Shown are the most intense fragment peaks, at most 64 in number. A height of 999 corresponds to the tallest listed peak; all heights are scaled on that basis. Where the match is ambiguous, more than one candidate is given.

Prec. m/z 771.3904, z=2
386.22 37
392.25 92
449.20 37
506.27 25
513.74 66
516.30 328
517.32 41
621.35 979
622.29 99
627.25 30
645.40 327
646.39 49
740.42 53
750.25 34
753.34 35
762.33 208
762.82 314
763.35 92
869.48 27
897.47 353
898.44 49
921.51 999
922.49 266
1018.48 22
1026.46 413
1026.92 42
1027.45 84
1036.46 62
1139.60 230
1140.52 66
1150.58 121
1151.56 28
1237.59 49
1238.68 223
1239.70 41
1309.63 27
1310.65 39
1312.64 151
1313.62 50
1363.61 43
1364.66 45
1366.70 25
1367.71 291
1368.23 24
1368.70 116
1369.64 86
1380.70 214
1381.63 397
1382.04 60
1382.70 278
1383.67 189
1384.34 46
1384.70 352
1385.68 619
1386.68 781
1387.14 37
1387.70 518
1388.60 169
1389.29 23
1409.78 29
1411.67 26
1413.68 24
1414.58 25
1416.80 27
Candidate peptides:
  [TMTpro]-SNDFEELVER (confidence 0.99)
Modified residues: a TMTpro tag on the N-terminus | Elemental formula: C60[13C]7H105N15[15N]2O24 | Error: -2.0 ppm | Share of listed intensity explained: 52% | Protein match: Interferon regulatory factor 4 (IRF4, Q15306) | Location: 104-113 | Organism: Homo sapiens | Precursor neutral mass: 1540.766 Da | Residues the ladder does not order: F4-E5
Assigned peaks:
ion	m/z
y(7)	921.51
b(3)	621.35
b(6)	1026.46
b(5)	897.47
y(4)	516.30
y(5)	645.40
precursor-H2O(2+)	762.82
b(9)	1367.71
y(7) isotope	922.49
b(7)	1139.60
b(8)	1238.68
y(9)	1150.58
b(3) isotope	622.29
b(1)	392.25
b(7) isotope	1140.52
y(8)	1036.46
a(4)	740.42
y(5) isotope	646.39
b(5) isotope	898.44
y(4) isotope	517.32
b(8) isotope	1239.70
y(3)-NH3	386.22
y(9) isotope	1151.56
a(5)	869.48
b(2)	506.27
y(8)-H2O	1018.48

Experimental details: Sample from Homo sapiens. Chemical proteomic (activity-based protein profiling) study of bicyclopyrrolidine acrylamide stereoprobes to find proteins they engage stereoselectively in human cancer cells, leading to a TRMT112 ligand that acts only in the METTL5 complex. These runs are fractions of one TMT multiplex from protein-directed ABPP in Ramos cells pretreated with non-alkyne competitors or DMSO and then with stereomatched alkyne probes. The sample: strain: Ramos; material: cells; extract: streptavidin enrichment of probe-labelled proteins (protein-directed ABPP); method: TMT multiplex, MS3, Orbitrap; multiplexed conditions: DMSO or competitors FWG-1A, FWG-1B, FWG-2A, FWG-2B (50 µM, 3 h) followed by alkyne probes FWG-3A, FWG-3B, FWG-4A, FWG-4B (10 µM, 1 h); fraction: 03. The digestion used trypsin. Note that fragmentation was by CID. The fragment scans are low resolution (about ±0.5 m/z).